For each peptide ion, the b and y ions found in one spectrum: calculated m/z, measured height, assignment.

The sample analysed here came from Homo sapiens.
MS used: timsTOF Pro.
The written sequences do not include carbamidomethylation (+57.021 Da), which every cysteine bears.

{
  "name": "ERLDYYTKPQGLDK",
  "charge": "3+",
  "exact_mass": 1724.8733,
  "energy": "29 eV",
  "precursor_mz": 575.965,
  "peakList": [[262.140, 3000, "y2"], [329.182, 4919, "y6++"], [375.224, 2159, "y3"], [393.229, 1520, "y7++"], [399.235, 1720, "b3"], [432.245, 3279, "y4"], [443.753, 2920, "y8++"], [514.262, 6118, "b4"], [535.269, 1801, "b8++"], [583.796, 2159, "b9++"], [606.817, 3760, "y10++"], [647.825, 2200, "b10++"], [657.357, 10000, "y6"], [676.336, 2800, "b11++"], [677.325, 3320, "b5"], [720.872, 1639, "y12++"], [732.878, 1639, "b12++"], [785.452, 440, "y7"], [790.391, 2321, "b13++"], [840.389, 3120, "b6"], [886.499, 1960, "y8"], [941.436, 3679, "b7"], [1049.563, 2120, "y9"], [1069.531, 3120, "b8"]]
}

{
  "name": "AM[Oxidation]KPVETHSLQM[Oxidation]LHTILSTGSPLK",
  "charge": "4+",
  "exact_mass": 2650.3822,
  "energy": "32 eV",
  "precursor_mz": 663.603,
  "peakList": [[347.175, 8486, "b3"], [357.250, 6162, "y3"], [444.282, 5000, "y4"], [455.726, 7324, "b8++"], [499.242, 6045, "b9++"], [501.303, 1511, "y5"], [508.803, 8604, "y10++"], [543.296, 7324, "b5"], [577.332, 5581, "y11++"], [602.351, 8022, "y6"], [633.874, 7095, "y12++"], [672.339, 5347, "b6"], [689.383, 4768, "y7"], [773.386, 4883, "b7"], [802.467, 9766, "y8"], [818.403, 4534, "b14++"], [827.963, 4187, "y15++"], [868.927, 3489, "b15++"], [871.479, 6045, "y16++"], [910.445, 2791, "b8"], [915.551, 6743, "y9"], [940.009, 8257, "y17++"], [982.011, 8604, "b17++"], [990.533, 2791, "y18++"], [1016.599, 1163, "y10"], [1055.054, 10000, "y19++"], [1153.658, 2791, "y11"]]
}

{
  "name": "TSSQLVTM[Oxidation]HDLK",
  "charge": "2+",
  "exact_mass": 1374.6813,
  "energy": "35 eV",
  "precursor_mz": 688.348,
  "peakList": [[260.197, 8169, "y2"], [375.224, 10000, "y3"], [404.178, 5610, "b4"], [512.283, 8047, "y4"], [517.262, 5977, "b5"], [616.330, 7197, "b6"], [659.318, 5366, "y5"], [760.366, 7441, "y6"], [859.434, 5000, "y7"], [972.518, 4023, "y8"], [1001.472, 3293, "b9"], [1100.577, 3416, "y9"], [1116.499, 2927, "b10"], [1187.609, 2561, "y10"]]
}